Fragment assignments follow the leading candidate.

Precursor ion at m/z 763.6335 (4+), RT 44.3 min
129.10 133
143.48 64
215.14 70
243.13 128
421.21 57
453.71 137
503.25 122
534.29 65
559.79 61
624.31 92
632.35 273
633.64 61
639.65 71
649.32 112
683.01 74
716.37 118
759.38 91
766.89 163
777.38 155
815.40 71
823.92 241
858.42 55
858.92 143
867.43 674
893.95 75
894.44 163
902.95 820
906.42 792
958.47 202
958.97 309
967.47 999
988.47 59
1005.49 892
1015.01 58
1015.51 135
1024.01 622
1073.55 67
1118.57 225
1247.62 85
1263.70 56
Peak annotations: 129.10 (y1-18), 215.14 (int EL-28), 243.13 (int EL), 421.21 (b3), 453.71 (b7^2+), 503.25 (b8^2+), 534.29 (b4), 559.79 (b9^2+), 624.31 (b10^2+), 649.32 (b5), 683.01 (y18^3+), 716.37 (y12^2+), 759.38 (parent-17^4+), 766.89 (y13^2+), 777.38 (b6), 815.40 (y14-17^2+), 823.92 (y14^2+), 858.42 (y15-18^2+), 858.92 (y15-17^2+), 867.43 (y15^2+), 893.95 (y16-18^2+), 894.44 (y16-17^2+), 902.95 (y16^2+), 906.42 (b7), 958.47 (y17-18^2+), 958.97 (y17-17^2+), 967.47 (y17^2+), 988.47 (b8-17), 1005.49 (b8), 1015.01 (y18-18^2+), 1015.51 (y18-17^2+), 1024.01 (y18^2+), 1073.55 (y19^2+), 1118.57 (b9), 1247.62 (b10)
Suggested sequence: KYELDQEVIEASNTQEVTYRHQATAK [90%]
Mods: none | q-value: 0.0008 | Protein match: Chromosome condensation protein dpy-27 (dpy-27, P48996) | Protein's organism: Caenorhabditis elegans | Measured neutral mass: 3050.505 Da

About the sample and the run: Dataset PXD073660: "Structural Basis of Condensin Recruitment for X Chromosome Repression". Taxonomy: Caenorhabditis elegans. Recorded for this sample: treatment: BS3 cross-linking; dose: 0.5 mM BS3; extract: in-gel trypsin digest of cross-linked bands. The protein sample was treated with trypsin for digestion. Source instrument: Orbitrap Ascend.